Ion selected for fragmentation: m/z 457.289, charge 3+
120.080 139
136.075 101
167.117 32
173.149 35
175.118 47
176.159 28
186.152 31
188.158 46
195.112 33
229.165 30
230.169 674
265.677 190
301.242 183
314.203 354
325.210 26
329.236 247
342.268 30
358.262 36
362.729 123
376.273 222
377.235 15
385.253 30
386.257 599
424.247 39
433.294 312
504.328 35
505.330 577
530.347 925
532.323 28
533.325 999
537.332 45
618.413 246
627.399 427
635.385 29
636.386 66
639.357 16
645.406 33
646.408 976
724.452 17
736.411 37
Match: (tmt)-VGFLPPPGK(tmt) (99%)
Calculated mass: 1368.8535 Da; Share of listed intensity explained: 91%; Bond coverage: 8 of 8; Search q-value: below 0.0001
Matched peaks: 120.080 imm F | 167.117 internal PP-CO | 195.112 internal PP | 230.169 whole tag | 265.677 y3^2+ | 301.242 a1 | 314.203 y4^2+ | 329.236 b1 | 358.262 a2 | 362.729 y5^2+ | 376.273 y1 | 386.257 b2 | 433.294 y2 | 505.330 a3 | 530.347 y3 | 533.325 b3 | 618.413 a4 | 627.399 y4 | 646.408 b4 | 724.452 y5

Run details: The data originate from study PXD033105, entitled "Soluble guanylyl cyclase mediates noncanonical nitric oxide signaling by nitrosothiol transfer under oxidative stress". Species listed for the study: Mus musculus and Rattus norvegicus. Proteins digested with trypsin, TMT 10-plex labelled, pooled, high-pH RP fractionated; biotinylated (formerly S-nitrosated) peptides enriched by avidin affinity; nano-LC C18 on Orbitrap, data-dependent CID MS/MS. Protein digestion was performed with trypsin. The mass spectrometer used for acquisition was Q Exactive HF.